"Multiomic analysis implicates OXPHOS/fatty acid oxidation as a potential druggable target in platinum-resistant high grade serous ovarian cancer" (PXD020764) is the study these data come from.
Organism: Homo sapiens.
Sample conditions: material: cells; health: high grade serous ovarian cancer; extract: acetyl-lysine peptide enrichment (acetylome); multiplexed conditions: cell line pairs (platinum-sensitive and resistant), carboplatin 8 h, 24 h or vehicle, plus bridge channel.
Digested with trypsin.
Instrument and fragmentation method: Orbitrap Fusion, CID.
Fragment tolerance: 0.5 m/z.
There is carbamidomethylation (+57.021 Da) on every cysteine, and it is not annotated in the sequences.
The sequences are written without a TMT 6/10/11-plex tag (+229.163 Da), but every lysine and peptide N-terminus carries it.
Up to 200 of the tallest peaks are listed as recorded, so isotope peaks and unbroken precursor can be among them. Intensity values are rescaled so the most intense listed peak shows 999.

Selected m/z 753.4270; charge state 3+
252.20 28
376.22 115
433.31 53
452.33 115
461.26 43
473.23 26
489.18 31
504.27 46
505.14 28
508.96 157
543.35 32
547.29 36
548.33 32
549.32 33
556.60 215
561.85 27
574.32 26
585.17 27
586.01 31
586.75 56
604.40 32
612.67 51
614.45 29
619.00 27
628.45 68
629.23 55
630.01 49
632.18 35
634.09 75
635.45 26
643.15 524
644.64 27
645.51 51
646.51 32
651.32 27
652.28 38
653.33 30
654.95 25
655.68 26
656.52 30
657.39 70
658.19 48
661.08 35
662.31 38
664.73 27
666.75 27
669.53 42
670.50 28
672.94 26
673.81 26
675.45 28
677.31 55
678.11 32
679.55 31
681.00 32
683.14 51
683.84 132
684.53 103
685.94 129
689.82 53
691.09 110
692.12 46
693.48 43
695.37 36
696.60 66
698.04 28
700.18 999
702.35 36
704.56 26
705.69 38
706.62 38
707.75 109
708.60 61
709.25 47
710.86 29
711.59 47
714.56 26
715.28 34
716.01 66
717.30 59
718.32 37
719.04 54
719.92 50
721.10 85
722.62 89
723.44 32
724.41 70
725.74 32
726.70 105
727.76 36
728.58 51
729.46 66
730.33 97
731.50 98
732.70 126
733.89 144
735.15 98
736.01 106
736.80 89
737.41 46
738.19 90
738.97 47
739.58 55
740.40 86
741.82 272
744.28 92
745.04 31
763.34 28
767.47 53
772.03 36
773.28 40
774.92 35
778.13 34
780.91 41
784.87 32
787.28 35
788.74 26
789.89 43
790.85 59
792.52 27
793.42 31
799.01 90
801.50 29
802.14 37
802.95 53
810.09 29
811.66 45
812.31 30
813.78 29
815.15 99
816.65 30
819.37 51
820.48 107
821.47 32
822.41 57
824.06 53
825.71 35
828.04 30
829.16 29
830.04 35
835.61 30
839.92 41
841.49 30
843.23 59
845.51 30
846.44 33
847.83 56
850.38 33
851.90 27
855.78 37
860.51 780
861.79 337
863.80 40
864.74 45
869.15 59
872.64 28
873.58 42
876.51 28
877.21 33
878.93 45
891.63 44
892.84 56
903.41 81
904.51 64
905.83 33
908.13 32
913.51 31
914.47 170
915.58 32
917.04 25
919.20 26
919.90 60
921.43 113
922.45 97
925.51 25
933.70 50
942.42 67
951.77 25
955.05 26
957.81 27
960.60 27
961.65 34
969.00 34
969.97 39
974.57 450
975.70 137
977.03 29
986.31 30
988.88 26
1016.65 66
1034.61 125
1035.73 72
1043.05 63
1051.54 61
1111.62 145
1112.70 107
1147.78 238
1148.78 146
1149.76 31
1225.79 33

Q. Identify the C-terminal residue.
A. Arginine, R.

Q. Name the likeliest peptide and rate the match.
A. WGLAYTLLHNPTLQVFR - 99%

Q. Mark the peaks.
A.
549.32,y4
860.51,y7
974.57,y8
1111.62,y9
556.60,y9^2+
657.39,b4
820.48,b5
921.43,b6
1034.61,b7
1147.78,b8
643.15,b9^2+
700.18,b10^2+
799.01,b12^2+
691.09,b10-H2O^2+
821.47,b5 isotope
975.70,y8 isotope
1035.73,b7 isotope
1112.70,y9 isotope
1148.78,b8 isotope

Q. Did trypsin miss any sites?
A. No site was missed.